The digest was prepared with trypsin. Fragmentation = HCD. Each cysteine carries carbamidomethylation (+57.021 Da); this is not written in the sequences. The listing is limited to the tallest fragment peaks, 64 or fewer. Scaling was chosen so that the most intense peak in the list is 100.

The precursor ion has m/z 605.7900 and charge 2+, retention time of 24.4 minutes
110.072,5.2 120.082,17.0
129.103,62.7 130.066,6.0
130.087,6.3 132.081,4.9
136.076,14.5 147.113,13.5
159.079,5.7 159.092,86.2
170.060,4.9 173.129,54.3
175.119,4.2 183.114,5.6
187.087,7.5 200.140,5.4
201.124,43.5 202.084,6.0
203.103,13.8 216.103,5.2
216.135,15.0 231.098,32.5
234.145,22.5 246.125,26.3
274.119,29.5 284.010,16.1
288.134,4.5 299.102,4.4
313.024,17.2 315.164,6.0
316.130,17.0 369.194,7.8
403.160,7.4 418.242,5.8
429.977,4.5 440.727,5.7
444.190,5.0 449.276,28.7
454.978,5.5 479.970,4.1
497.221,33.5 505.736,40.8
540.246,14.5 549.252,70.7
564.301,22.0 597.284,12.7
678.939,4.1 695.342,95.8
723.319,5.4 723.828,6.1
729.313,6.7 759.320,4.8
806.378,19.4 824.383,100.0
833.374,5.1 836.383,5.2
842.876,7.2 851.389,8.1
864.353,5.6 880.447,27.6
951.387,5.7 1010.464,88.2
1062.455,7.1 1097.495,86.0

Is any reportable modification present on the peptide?
None to report.

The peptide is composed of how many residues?
10 residues.

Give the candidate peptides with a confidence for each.
ISWEMDSKSK (99%)

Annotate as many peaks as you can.
y7 (824.383) | y6 (695.342) | y8 (1010.464) | imm W (159.092) | y9 (1097.495) | y9^2 (549.252) | y1-H2O (129.103) | a2 (173.129) | b2 (201.124) | y8^2 (505.736) | y8-NH3^2 (497.221) | int. SW (274.119) | y4 (449.276) | int. SW-CO (246.125) | y2 (234.145) | y5 (564.301) | y7-H2O (806.378) | int. WE (316.130) | y2-H2O (216.135) | y9-H2O^2 (540.246) | y1 (147.113) | precursor-NH3^2 (597.284) | b3-H2O (369.194) | int. SWE (403.160) | y1-NH3 (130.087) | b2-H2O (183.114) | int. WE-CO (288.134)

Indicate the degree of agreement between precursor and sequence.
The m/z should be 605.7923 in theory, so the error is -3.7 ppm.

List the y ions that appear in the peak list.
y1, y2, y4, y5, y6, y7, y8 and y9.